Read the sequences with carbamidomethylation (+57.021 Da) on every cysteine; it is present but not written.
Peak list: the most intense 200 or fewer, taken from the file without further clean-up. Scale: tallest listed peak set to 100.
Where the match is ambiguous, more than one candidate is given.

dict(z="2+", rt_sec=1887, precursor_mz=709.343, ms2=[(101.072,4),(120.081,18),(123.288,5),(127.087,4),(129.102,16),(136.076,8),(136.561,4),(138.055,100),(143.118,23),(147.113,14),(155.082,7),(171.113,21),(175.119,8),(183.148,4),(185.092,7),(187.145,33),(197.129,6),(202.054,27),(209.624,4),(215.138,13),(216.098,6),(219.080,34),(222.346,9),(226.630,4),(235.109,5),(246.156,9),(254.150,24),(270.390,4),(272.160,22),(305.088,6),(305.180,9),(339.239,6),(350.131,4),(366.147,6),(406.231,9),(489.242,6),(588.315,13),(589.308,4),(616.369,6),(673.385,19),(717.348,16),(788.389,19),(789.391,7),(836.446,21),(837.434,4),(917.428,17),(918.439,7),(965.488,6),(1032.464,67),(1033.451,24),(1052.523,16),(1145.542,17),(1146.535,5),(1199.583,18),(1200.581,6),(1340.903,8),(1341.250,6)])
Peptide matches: {"AM[Oxidation]FSEYGPITSAK": 0.90}
Monoisotopic mass: 1416.6595 Da
Matched intensity: 27%
Bonds covered: 9 of 12
Source protein: Polyadenylate-binding protein (SMACR_03445, A0A8S8ZXM2)
Location: 363-375
Taxon: Sordaria macrospora
Neutral mass: 1416.671 Da
Order not shown by the fragments: A1-M2, P8-I9, S11-A12
Ion assignments: immonium F = 120.081; y1-H2O+ = 129.102; immonium Y = 136.076; y1+ = 147.113; b2-CH4SO+ = 155.082; b2+ = 219.080; y3+ = 305.180; EYG internal = 350.131; b3+ = 366.147; y4+ = 406.231; y6+ = 616.369; y7+ = 673.385; y8+ = 836.446; y9+ = 965.488; y10+ = 1052.523; y11+ = 1199.583; y11+ 13C = 1200.581
Probable co-eluting peptide: GLTIDEAEVNEAR [z=2] - b2+ = 171.113; y1+ = 175.119; y2+ = 246.156; b3+ = 272.160; y4+ = 489.242; y6+ = 717.348; y7+ = 788.389; y8+ = 917.428; y10+ = 1145.542

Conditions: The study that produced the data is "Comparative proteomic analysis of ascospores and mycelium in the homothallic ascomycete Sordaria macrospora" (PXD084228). The sample under study is from Sordaria macrospora. The sample: genotype: wild type; medium: SWG medium. The enzyme used for digestion was trypsin. The fragmentation method was HCD, and the measurements were made on Q Exactive HF.